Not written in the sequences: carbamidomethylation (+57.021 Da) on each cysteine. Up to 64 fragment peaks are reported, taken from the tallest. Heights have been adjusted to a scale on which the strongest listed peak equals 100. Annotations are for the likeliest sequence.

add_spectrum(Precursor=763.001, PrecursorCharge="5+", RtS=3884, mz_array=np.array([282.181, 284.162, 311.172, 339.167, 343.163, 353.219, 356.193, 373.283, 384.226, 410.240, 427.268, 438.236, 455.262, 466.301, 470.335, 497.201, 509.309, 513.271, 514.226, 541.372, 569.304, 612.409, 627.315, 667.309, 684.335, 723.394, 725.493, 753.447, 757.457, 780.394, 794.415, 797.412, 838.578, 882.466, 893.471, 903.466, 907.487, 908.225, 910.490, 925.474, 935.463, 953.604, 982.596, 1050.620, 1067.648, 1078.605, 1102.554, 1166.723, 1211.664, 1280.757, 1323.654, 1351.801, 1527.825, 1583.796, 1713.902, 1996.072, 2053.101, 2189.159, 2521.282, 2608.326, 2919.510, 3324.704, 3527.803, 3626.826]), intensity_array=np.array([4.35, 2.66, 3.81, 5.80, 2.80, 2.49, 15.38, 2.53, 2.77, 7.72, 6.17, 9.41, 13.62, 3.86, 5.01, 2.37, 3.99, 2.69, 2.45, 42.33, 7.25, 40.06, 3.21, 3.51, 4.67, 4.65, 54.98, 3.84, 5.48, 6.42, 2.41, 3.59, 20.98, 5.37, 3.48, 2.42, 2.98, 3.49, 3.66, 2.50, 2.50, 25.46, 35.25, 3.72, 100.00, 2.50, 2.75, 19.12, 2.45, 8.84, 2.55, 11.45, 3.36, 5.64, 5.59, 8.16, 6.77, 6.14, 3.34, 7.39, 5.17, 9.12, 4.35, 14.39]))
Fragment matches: y3 (373.283), y4 (470.335), y9 (982.596), y11 (1211.664), y18 (1996.072), y19 (2053.101), y28 (2919.510), y34 (3626.826)
Hits:
* IATTVYDKGGVVSAVCHGPAIFENLNDPKTGEPLIK	fairly confident
Formula: C170H272N44O53S
Explained intensity: 13%
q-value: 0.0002
Species: Candida albicans
Measured neutral mass: 3809.969 Da
Order not fixed by the main ion series: I1-A2, T3-K8, G9-H17, P19-L25, N26-D27, P28-E32, L34-K36
Looks chimeric with: AVANVNDIIAPALIK (2+), giving b4 (356.193), b5 (455.262), y5 (541.372), b6 (569.304), y6 (612.409), b7 (684.335), y7 (725.493), b8 (797.412), y8 (838.578), y9 (953.604), y10 (1067.648), y11 (1166.723), y12 (1280.757), y13 (1351.801)

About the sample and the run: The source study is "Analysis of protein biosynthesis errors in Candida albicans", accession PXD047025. Taxonomy: Candida albicans. Recorded for this sample: strain: T0; genotype: wild type; material: cells; medium: YPD; time: exponential phase (OD 1.0-1.5). The enzyme used for digestion was trypsin. Acquired on Q Exactive.